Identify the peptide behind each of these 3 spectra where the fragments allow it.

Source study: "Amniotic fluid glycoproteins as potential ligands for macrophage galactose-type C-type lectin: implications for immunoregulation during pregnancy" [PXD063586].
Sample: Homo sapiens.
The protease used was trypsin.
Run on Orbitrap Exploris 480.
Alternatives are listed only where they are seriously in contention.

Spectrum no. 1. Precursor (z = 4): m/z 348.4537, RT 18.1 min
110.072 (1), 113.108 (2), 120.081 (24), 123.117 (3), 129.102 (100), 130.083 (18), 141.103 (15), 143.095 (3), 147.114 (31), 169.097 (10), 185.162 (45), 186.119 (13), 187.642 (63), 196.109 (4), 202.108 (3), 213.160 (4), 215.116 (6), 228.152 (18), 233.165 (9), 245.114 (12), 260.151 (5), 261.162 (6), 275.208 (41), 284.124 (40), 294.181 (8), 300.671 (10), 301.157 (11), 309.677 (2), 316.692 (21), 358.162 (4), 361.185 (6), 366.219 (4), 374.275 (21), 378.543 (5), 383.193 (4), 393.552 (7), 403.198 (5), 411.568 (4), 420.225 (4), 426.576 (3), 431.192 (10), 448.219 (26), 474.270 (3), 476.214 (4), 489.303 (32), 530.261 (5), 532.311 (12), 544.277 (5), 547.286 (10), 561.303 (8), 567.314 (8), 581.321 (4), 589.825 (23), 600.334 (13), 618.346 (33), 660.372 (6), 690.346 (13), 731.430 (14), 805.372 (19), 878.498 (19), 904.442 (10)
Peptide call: LVDK[Carbamidomethyl]FLEDVKK, 85%; or anything else, 15%
Explained peaks: 120.081 is imm(F) | 129.102 is y1-18 | 147.114 is y1 | 187.642 is y3(2+) | 213.160 is b2 | 233.165 is internal FL-28 | 261.162 is internal FL | 275.208 is y2 | 300.671 is y5-18(2+) | 309.677 is y5(2+) | 358.162 is internal LED | 366.219 is y6(2+) | 374.275 is y3 | 393.552 is y9(3+) | 426.576 is y10(3+) | 448.219 is internal DK[Carbamidomethyl]F | 489.303 is y4 | 532.311 is y8(2+) | 547.286 is internal VDK[Carbamidomethyl]F | 561.303 is internal DK[Carbamidomethyl]FL | 589.825 is y9(2+) | 600.334 is y5-18 | 618.346 is y5 | 660.372 is b5 | 731.430 is y6 | 878.498 is y7

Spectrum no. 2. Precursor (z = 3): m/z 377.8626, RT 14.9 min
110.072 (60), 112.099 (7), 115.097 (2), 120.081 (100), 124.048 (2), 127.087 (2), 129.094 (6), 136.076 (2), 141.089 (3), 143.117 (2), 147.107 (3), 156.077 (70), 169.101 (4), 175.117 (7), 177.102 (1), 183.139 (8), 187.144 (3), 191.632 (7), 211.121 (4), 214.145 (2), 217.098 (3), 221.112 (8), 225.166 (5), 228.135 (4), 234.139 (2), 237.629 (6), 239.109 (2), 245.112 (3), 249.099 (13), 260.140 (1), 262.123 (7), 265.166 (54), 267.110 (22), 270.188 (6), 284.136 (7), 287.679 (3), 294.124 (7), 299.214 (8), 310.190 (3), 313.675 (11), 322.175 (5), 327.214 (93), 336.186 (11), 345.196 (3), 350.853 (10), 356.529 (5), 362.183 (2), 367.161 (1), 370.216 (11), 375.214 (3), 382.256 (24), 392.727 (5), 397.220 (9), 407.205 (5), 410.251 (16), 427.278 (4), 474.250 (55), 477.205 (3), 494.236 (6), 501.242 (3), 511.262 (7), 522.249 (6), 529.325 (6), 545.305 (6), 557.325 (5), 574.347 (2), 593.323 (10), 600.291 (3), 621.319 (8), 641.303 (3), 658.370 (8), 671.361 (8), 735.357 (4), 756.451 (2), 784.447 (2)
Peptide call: RLGM[Oxidation]FNIQH, 99%
Explained peaks: 110.072 is imm(H) | 120.081 is imm(F) | 127.087 is b2-17(2+) | 156.077 is y1 | 228.135 is internal NI | 237.629 is b4(2+) | 267.110 is y2-17 | 284.136 is y2 | 310.190 is b3-17 | 327.214 is b3 | 356.529 is parent-64(3+) | 397.220 is y3 | 410.251 is b4-64 | 474.250 is b4 | 494.236 is y4-17 | 511.262 is y4 | 593.323 is a5 | 621.319 is b5 | 641.303 is y5-17 | 671.361 is b6-64 | 735.357 is b6 | 784.447 is b7-64

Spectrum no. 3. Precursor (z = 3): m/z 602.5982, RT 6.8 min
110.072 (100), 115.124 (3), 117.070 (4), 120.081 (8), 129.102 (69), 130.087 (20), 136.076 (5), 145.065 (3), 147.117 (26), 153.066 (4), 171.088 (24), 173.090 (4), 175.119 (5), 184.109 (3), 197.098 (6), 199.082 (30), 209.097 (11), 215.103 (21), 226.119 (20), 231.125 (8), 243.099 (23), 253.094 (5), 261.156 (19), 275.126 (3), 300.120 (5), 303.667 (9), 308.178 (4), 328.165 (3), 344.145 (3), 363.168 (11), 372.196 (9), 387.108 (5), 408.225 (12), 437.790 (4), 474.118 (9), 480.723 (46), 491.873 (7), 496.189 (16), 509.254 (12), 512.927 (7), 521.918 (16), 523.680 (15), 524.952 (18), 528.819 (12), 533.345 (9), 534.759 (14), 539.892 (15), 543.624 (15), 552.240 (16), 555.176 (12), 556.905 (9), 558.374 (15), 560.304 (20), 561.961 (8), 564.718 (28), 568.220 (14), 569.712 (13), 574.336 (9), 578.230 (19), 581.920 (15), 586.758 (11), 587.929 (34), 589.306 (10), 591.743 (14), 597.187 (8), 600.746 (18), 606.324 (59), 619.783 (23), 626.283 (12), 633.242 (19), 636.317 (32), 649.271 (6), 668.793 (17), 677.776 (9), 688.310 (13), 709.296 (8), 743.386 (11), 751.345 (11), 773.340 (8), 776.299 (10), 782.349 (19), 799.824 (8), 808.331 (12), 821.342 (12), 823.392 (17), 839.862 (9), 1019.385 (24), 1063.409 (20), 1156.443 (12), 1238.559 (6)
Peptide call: [Delta:H(2)C(2)]-TDTSHHDQDHPTFNK, 80%; or anything else, 20%
Explained peaks: 110.072 is imm(H) | 120.081 is imm(F) | 129.102 is y1-18 | 130.087 is y1-17 | 215.103 is a2 | 243.099 is b2 | 261.156 is y2 | 303.667 is y5(2+) | 344.145 is b3 | 363.168 is internal TFN | 372.196 is y6(2+) | 408.225 is y3 | 589.306 is y5-17 | 606.324 is y5 | 619.783 is y10(2+) | 649.271 is b11(2+) | 688.310 is y11(2+) | 743.386 is y6 | 773.340 is y13-18(2+) | 782.349 is y13(2+) | 821.342 is b14-18(2+) | 839.862 is y14(2+) | 1063.409 is b9 | 1238.559 is y10